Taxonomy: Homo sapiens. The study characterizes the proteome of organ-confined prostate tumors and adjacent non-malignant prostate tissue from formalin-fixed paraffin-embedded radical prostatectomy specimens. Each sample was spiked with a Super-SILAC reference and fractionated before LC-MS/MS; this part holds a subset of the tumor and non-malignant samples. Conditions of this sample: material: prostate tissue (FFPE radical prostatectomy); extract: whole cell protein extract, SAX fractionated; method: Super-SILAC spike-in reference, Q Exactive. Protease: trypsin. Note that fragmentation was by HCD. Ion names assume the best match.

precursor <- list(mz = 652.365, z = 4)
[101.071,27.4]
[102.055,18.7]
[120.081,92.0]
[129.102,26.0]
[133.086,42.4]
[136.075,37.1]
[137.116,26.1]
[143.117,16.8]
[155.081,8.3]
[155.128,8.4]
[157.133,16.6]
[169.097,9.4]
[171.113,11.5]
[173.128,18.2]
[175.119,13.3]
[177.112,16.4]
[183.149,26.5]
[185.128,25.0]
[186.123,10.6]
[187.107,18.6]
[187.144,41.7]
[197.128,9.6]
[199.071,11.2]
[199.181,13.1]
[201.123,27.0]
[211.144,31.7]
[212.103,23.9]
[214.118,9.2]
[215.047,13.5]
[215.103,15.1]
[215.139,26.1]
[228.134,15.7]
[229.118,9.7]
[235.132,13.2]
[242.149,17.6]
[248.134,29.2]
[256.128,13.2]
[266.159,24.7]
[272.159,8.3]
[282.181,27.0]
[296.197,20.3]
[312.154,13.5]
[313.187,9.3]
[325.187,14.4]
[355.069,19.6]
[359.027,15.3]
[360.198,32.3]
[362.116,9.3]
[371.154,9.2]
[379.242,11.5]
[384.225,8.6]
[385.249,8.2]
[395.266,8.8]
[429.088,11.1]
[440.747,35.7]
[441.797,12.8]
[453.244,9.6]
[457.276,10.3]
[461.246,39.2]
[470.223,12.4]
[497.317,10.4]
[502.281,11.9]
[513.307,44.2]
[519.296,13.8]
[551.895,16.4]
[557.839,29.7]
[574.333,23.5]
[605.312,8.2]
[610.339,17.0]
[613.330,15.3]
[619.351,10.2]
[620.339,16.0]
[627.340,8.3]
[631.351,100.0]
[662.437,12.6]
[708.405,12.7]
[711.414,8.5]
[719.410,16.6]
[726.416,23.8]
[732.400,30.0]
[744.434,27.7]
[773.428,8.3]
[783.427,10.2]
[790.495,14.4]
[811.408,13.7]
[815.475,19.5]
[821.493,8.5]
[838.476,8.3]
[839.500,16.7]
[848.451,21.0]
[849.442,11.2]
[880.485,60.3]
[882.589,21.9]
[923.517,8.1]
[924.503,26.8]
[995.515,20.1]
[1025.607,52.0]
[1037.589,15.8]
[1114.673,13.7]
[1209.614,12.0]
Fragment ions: y1 +R = 175.119; y3 +GQ = 360.198; y4 +T = 461.246; y5 +L = 574.333; y6 +G = 631.351; y7 +I = 744.434; y8 +A = 815.475; y10 +PL = 1025.607; y10++ = 513.307; b5 = 457.276; b6 +Y = 620.339; b7 +V = 719.410; b8 +E = 848.451; b9 +F = 995.515; b11 +VD = 1209.614; b11++ = 605.312; b3-NH3 = 256.128; int. GIA = 242.149; int. GLT = 272.159; int. PLA = 282.181; int. PLAI = 395.266; Imm-Q = 101.071; Imm-E = 102.055; Imm-F = 120.081; Imm-Y = 136.075
Putative peptide: SKGIAYVEFVDVSSVPLAIGLTGQR
Certainty: 0.99
Modifications: none
Theoretical neutral mass: 2605.4116 Da
Matched intensity: 36%
Backbone bonds with an ion: 14 of 24
Protein match: RNA-binding protein 39 (RBM39, Q14498)
Location: 193-217
Precursor neutral mass: 2605.431 Da
Residues the ladder does not order: S1-A5, V10-D11, V12-V15, P16-L17, G23-Q24